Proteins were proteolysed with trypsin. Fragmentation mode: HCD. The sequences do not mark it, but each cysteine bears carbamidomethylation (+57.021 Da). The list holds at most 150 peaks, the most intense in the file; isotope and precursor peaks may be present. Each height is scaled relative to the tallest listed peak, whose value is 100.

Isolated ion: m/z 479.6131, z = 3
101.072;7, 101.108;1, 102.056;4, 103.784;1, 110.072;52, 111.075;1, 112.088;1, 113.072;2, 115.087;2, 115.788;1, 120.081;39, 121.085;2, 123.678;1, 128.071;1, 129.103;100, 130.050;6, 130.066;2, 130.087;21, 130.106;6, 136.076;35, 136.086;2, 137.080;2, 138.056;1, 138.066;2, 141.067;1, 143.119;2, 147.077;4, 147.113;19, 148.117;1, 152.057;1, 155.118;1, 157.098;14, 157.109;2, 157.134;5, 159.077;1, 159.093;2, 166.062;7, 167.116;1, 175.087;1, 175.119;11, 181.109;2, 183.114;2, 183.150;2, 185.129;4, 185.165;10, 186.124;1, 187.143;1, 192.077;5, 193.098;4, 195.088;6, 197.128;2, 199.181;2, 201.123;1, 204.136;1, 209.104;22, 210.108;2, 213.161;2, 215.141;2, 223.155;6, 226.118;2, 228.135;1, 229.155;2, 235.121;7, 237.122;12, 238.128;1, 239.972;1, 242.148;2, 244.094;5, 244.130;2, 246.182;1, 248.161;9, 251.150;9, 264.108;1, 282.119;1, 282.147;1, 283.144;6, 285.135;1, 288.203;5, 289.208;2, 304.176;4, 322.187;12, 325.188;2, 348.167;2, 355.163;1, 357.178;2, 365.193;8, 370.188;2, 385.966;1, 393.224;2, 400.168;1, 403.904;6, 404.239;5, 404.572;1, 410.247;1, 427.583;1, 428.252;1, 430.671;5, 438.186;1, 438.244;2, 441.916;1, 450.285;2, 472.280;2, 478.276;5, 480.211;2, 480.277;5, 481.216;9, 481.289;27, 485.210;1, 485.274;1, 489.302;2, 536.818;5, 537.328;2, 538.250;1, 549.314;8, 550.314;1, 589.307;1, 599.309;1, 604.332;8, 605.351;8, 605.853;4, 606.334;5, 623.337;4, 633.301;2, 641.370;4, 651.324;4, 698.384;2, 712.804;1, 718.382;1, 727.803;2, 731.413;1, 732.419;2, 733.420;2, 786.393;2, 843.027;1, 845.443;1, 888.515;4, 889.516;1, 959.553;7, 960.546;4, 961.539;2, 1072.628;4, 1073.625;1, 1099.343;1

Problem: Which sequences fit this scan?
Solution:
1. (carb)-IAHLAGVKDQLTK (confident, 99%)

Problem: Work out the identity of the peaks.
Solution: imm. Q at 101.072 | imm. K at 101.108 | imm. H at 110.072 | imm. H iso1 at 111.075 | a(1) at 129.103 | y(1)-NH3 at 130.087 | y(1) at 147.113 | y(1) iso1 at 148.117 | b(1) at 157.098 | int(LA-CO) at 157.134 | int(AH-CO) at 181.109 | int(LA) at 185.129 | int(LT-CO) at 187.143 | int(LT-H2O) at 197.128 | int(AH) at 209.104 | int(AH) iso1 at 210.108 | int(LT) at 215.141 | int(HL-CO) at 223.155 | b(2) at 228.135 | int(QL) at 242.148 | int(DQ) at 244.094 | int(KD) at 244.130 | y(2) at 248.161 | int(HL) at 251.150 | int(AHL) at 322.187 | int(DQL) at 357.178 | b(3) at 365.193 | int(AHLA) at 393.224 | y(11)^3 at 403.904 | y(11)^3 iso1 at 404.239 | y(11)^3 iso2 at 404.572 | y(12)^3 at 427.583 | y(4)-NH3 at 472.280 | int(KDQL) at 485.274 | y(4) at 489.302 | y(10)^2 at 536.818 | b(5) at 549.314 | b(5) iso1 at 550.314 | y(5) at 604.332 | y(11)^2 at 605.351 | y(11)^2 iso1 at 605.853 | b(6) at 606.334 | y(6) at 732.419 | y(6) iso1 at 733.420 | y(8) at 888.515 | y(8) iso1 at 889.516 | y(9) at 959.553 | y(10) at 1072.628 | y(10) iso1 at 1073.625